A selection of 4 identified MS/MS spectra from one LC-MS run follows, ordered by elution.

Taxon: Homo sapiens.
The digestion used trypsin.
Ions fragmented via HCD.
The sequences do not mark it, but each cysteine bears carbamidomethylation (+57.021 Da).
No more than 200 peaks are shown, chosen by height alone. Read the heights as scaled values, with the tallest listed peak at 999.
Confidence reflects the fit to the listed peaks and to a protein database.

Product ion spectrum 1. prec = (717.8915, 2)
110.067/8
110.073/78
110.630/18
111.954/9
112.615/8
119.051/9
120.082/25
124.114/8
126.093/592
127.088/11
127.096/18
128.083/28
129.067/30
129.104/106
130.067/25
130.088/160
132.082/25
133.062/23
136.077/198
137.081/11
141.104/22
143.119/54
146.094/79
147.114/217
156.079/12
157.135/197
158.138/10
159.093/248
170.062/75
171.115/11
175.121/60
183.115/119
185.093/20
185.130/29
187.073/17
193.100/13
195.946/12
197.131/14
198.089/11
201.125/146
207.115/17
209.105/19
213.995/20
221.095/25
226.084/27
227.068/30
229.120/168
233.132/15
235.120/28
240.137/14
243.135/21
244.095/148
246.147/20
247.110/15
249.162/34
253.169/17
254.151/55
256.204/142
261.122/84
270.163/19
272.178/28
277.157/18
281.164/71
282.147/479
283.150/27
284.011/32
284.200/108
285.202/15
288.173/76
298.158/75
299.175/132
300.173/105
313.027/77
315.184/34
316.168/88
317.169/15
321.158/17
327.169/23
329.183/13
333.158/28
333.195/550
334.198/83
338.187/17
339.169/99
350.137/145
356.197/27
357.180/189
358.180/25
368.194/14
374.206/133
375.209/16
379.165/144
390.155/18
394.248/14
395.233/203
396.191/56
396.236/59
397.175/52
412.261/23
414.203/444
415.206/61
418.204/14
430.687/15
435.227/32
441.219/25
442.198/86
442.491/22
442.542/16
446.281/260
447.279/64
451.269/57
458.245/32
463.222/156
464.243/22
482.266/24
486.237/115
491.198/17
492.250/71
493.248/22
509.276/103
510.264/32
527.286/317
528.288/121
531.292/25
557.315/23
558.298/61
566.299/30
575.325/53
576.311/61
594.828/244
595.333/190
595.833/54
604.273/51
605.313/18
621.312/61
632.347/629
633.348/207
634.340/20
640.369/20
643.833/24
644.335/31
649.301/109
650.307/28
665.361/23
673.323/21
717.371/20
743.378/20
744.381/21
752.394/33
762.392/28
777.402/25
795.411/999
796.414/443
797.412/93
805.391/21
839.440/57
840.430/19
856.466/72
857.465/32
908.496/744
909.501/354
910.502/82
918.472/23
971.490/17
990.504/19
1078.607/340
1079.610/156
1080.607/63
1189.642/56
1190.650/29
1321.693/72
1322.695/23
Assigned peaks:
immonium K(ac)-17 126.093
immonium K(ac)-17 iso1 127.096
y1-18 129.104
y1-17 130.088
immonium Y 136.077
immonium Y iso1 137.081
immonium K(ac) 143.119
y1 147.114
immonium W 159.093
internal-GE 187.073
internal-YG-28 193.100
a2 201.125
internal-YG 221.095
b2 229.120
internal-EL 243.135
internal-DQ 244.095
internal-IY-28 249.162
internal-K(ac)I-28 256.204
internal-LW-28 272.178
internal-IY 277.157
internal-K(ac)I 284.200
internal-K(ac)I iso1 285.202
internal-QK(ac) 299.175
internal-LW 300.173
y2-18 315.184
y2-17 316.168
y2-17 iso1 317.169
a3 329.183
y2 333.195
y2 iso1 334.198
b3-18 339.169
internal-YGE 350.137
b3 357.180
b3 iso1 358.180
internal-QK(ac)I 412.261
internal-DQK(ac) 414.203
internal-DQK(ac) iso1 415.206
y3 446.281
internal-IYGE 463.222
internal-GELW 486.237
b4-18 509.276
b4-17 510.264
b4 527.286
b4 iso1 528.288
y8-17(2+) 531.292
y4-18 557.315
y4-17 558.298
y4 575.325
y9-18(2+) 594.828
y9-18(2+) iso1 595.333
y9-18(2+) iso2 595.833
y5 632.347
y5 iso1 633.348
b5 640.369
y6-18 777.402
y6 795.411
y6 iso1 796.414
y6 iso2 797.412
y7 908.496
y7 iso1 909.501
y7 iso2 910.502
b8-18 971.490
y8 1078.607
y8 iso1 1079.610
y8 iso2 1080.607
y9-17 1189.642
y9-17 iso1 1190.650
y10 1321.693
y10 iso1 1322.695
Match: IDQK(ac)IYGELWK - 0.99
Molecular formula: C68H103N15O19
Monoisotopic mass: 1433.7555 Da
Protein match: Protein MEMO1 (MEMO1, Q9Y316)
Protein's organism: Homo sapiens

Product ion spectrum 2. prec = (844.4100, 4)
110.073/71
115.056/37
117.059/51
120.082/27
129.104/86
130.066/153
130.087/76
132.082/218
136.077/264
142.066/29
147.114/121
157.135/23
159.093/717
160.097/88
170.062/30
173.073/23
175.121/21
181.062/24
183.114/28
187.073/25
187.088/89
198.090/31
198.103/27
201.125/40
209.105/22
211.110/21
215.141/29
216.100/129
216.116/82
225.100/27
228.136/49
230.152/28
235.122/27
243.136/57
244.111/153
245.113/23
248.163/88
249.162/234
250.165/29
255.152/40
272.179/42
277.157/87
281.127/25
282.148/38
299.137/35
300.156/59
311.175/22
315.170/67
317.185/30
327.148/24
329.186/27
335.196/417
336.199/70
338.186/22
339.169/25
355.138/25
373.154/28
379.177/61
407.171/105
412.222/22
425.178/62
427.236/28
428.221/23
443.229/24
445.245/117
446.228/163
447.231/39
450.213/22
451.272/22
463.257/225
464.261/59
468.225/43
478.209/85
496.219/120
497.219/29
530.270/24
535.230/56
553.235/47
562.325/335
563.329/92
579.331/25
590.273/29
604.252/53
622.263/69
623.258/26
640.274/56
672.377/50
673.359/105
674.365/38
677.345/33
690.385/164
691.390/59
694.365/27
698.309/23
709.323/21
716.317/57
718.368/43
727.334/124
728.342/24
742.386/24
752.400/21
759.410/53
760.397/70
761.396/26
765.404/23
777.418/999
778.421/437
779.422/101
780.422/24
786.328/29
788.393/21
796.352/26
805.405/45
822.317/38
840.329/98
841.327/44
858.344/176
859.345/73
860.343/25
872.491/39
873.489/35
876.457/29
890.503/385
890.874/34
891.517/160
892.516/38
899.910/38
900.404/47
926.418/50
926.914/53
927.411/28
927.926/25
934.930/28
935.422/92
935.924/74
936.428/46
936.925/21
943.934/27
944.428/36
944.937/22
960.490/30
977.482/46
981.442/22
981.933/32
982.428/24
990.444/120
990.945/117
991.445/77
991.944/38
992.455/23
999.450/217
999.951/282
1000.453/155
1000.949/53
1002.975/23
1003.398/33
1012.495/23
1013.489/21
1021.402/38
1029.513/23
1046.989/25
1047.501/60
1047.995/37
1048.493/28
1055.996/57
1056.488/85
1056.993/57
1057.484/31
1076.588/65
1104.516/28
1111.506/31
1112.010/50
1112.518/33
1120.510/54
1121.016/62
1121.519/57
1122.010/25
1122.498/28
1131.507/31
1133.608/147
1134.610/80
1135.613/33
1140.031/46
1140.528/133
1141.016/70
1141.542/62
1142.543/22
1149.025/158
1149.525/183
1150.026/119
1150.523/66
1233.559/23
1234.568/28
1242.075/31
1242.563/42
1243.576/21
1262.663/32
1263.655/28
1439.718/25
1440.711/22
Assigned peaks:
immonium H 110.073
y1-18 129.104
y1-17 130.087
immonium Y 136.077
y1 147.114
internal-LS-18 183.114
internal-EG 187.073
internal-LS 201.125
internal-HA 209.105
internal-LE-28 215.141
a2 216.100
internal-GW-28 216.116
internal-SH 225.100
internal-LN 228.136
y2-18 230.152
internal-LE 243.136
internal-GW 244.111
internal-GW iso1 245.113
y2 248.163
internal-LEG-18 282.148
internal-LEG 300.156
internal-LSQ-18 311.175
internal-SQV 315.170
y3-18 317.185
internal-LSQ 329.186
y3 335.196
y3 iso1 336.199
internal-EGW 373.154
internal-QLNA 427.236
internal-QLEG 428.221
internal-SQVQ 443.229
y4-18 445.245
y4-17 446.228
y4-17 iso1 447.231
y4 463.257
y4 iso1 464.261
y5 562.325
y5 iso1 563.329
y6-18 672.377
y6-17 673.359
y6-17 iso1 674.365
y6 690.385
y6 iso1 691.390
y13(2+) 752.400
y7-18 759.410
y7-17 760.397
y7-17 iso1 761.396
y7 777.418
y7 iso1 778.421
y7 iso2 779.422
y7 iso3 780.422
y8-18 872.491
y8-18 iso1 873.489
y8 890.503
y9 1076.588
y10 1133.608
y10 iso1 1134.610
y10 iso2 1135.613
b23-17(2+) 1234.568
Match: (carb)-EASHAGSWYTASGPQLNAQLEGWLSQVQSTK - 0.90
Molecular formula: C147H220N42O50
Monoisotopic mass: 3373.5963 Da
Protein match: Protein MEMO1 (MEMO1, Q9Y316)
Protein's organism: Homo sapiens

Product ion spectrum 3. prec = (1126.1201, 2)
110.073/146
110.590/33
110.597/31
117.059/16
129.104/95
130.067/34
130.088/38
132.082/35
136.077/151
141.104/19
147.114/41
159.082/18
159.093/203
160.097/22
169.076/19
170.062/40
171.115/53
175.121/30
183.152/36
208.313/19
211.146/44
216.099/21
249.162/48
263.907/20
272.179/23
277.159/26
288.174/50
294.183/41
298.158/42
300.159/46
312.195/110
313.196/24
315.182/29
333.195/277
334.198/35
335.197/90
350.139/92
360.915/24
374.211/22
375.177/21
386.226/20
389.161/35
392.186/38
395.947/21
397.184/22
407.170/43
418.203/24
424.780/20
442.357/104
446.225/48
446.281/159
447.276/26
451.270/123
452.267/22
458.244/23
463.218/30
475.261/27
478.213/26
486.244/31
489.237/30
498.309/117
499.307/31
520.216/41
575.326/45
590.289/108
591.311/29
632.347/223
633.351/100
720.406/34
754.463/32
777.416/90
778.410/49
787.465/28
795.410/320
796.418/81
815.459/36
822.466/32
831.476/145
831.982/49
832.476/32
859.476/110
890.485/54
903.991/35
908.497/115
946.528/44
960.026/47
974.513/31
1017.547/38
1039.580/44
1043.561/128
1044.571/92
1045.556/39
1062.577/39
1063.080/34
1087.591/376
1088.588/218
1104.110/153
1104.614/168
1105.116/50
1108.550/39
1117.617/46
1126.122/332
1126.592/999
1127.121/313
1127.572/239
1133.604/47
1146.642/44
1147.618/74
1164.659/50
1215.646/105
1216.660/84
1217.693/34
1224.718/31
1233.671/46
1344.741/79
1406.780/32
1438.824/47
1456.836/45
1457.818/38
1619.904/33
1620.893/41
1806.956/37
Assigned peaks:
y1-18 129.104
y1-17 130.088
immonium Y 136.077
y1 147.114
immonium W 159.093
immonium W iso1 160.097
a2 171.115
internal-PL-28 183.152
internal-PL 211.146
internal-LY-28 249.162
internal-LY 277.159
b3-18 294.183
internal-GEL 300.159
b3 312.195
b3 iso1 313.196
y2-18 315.182
y2 333.195
y2 iso1 334.198
internal-YGE 350.139
internal-PLY 374.211
internal-LYD 392.186
y3 446.281
b4 475.261
internal-PLYD 489.237
internal-DLRI 498.309
y4 575.326
b5 590.289
y5 632.347
y5 iso1 633.351
b12-17(2+) 720.406
y6 795.410
y6 iso1 796.418
y13-18(2+) 822.466
y13(2+) 831.476
y13(2+) iso1 831.982
b7 859.476
y7-18 890.485
y7 908.497
b16(2+) 960.026
b9 1087.591
b9 iso1 1088.588
prec-17(2+) 1117.617
prec(2+) 1126.122
y9-18 1146.642
y9-17 1147.618
y9 1164.659
b10 1215.646
b12-18 1438.824
b12 1456.836
b13 1619.904
Match: TPLYDLRIDQKIYGELWK - 0.99
Molecular formula: C106H163N25O29
Monoisotopic mass: 2250.2049 Da
Protein match: Protein MEMO1 (MEMO1, Q9Y316)
Protein's organism: Homo sapiens

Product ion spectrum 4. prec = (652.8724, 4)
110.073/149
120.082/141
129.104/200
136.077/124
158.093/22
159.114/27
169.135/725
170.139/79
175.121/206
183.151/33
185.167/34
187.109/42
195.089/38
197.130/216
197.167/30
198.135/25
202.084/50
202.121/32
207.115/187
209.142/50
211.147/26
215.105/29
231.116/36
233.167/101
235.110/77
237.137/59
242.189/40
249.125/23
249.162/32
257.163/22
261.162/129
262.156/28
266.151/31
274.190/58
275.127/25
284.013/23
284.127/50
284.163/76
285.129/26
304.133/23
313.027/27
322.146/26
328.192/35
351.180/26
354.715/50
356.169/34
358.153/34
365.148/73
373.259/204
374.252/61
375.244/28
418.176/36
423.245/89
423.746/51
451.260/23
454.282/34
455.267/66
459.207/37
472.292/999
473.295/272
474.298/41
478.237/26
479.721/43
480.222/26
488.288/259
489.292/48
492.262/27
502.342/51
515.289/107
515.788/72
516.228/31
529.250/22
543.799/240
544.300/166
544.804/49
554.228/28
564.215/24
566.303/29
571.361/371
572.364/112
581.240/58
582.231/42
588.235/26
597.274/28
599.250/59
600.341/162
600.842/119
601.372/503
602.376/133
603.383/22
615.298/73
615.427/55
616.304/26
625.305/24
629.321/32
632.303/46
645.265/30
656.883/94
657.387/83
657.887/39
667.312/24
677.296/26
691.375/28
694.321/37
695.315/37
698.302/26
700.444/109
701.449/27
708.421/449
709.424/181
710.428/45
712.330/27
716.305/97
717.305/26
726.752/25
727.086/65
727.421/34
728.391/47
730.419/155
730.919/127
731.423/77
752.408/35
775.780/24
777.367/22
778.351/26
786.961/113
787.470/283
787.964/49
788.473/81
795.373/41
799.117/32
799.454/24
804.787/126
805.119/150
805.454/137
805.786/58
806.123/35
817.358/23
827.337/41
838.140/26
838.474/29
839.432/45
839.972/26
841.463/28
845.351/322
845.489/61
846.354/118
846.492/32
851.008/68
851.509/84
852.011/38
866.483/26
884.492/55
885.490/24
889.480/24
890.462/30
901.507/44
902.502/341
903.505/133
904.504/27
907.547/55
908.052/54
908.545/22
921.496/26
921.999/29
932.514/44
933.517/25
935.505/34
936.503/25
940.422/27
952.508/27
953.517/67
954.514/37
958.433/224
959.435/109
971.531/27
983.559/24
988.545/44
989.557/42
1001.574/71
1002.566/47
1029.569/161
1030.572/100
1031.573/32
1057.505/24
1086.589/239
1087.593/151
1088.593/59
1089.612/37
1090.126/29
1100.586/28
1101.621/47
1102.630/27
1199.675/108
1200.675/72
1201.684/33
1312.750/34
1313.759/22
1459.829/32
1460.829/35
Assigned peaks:
immonium H 110.073
immonium F 120.082
y1-17 158.093
y1 175.121
y2 262.156
y6(2+) 354.715
y7(2+) 423.245
y7(2+) iso1 423.746
y4-18 454.282
y4-17 455.267
y4 472.292
y4 iso1 473.295
y4 iso2 474.298
y9(2+) 515.289
y9(2+) iso1 515.788
y10(2+) 543.799
y10(2+) iso1 544.300
y10(2+) iso2 544.804
y5 571.361
y5 iso1 572.364
y11(2+) 600.341
y11(2+) iso1 600.842
y12(2+) 656.883
y12(2+) iso1 657.387
y12(2+) iso2 657.887
y6 708.421
y6 iso1 709.424
y6 iso2 710.428
y13(2+) 730.419
y13(2+) iso1 730.919
y13(2+) iso2 731.423
y14(2+) 786.961
y7 845.489
y7 iso1 846.492
y8 932.514
y8 iso1 933.517
y9 1029.569
y9 iso1 1030.572
y9 iso2 1031.573
y10 1086.589
y10 iso1 1087.593
y10 iso2 1088.593
y11 1199.675
y11 iso1 1200.675
y11 iso2 1201.684
y12 1312.750
y12 iso1 1313.759
y13 1459.829
y13 iso1 1460.829
Match: (pyro)-QVDPSITRRIFILGPSHHVPLSR - 0.99
Molecular formula: C118H190N36O31
Monoisotopic mass: 2607.4398 Da
Protein match: Protein MEMO1 (MEMO1, Q9Y316)
Protein's organism: Homo sapiens